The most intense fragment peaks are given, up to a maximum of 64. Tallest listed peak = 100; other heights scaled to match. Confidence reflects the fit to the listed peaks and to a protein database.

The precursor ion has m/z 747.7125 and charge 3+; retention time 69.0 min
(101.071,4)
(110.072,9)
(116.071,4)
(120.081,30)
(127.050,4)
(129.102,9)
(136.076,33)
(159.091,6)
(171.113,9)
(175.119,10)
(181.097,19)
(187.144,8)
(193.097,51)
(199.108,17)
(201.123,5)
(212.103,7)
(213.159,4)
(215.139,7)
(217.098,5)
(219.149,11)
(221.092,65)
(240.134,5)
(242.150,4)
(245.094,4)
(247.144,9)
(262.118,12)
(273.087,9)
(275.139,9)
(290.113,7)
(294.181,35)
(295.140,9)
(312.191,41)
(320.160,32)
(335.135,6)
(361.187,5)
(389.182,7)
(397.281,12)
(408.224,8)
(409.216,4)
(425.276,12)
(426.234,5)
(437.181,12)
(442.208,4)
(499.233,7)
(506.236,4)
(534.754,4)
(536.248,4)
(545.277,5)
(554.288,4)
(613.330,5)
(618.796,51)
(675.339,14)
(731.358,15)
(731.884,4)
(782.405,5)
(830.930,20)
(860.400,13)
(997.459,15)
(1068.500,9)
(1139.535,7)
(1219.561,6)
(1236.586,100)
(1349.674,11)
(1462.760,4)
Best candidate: GYVFNPTLLPAAHEWNQQR
P(correct): 99%
Monoisotopic mass: 2240.1127 Da
Intensity explained: 84%
Backbone bonds with an ion: 14 of 18
From protein: Smr domain-containing protein (Dmel\CG7139, Q9XZ11)
Organism: Drosophila melanogaster
Stretches of unproven order: G1-Y2, F4-N5, N16-Q18
Ions assigned: [(1236.586, "y(10)"), (221.092, "b(2)"), (618.796, "y(10)^2"), (193.097, "a(2)"), (312.191, "internal PTL"), (294.181, "internal PTL-H2O"), (136.076, "immonium Y"), (320.160, "b(3)"), (120.081, "immonium F"), (830.930, "y(14)^2"), (181.097, "internal PT-H2O"), (199.108, "internal PT"), (731.358, "y(5)"), (997.459, "y(7)"), (675.339, "y(11)^2"), (860.400, "y(6)"), (262.118, "internal FN"), (425.276, "internal PTLL"), (1349.674, "y(11)"), (219.149, "internal VF-CO"), (175.119, "y(1)"), (1068.500, "y(8)"), (247.144, "internal VF"), (110.072, "immonium H"), (171.113, "internal PT-CO"), (187.144, "internal TL-CO"), (215.139, "internal TL"), (212.103, "internal NP"), (1139.535, "y(9)"), (499.233, "y(7)^2"), (159.091, "immonium W"), (1219.561, "y(10)-NH3"), (545.277, "y(4)"), (361.187, "internal VFN"), (240.134, "internal PAA"), (782.405, "y(13)^2"), (426.234, "internal NPTL"), (731.884, "y(12)^2"), (506.236, "internal PAAHE"), (101.071, "immonium Q"), (1462.760, "y(12)"), (534.754, "y(8)^2")]

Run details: The sample material stems from Drosophila melanogaster. Enzyme used for proteolysis: trypsin. MS instrument: Q Exactive | fragmentation: HCD.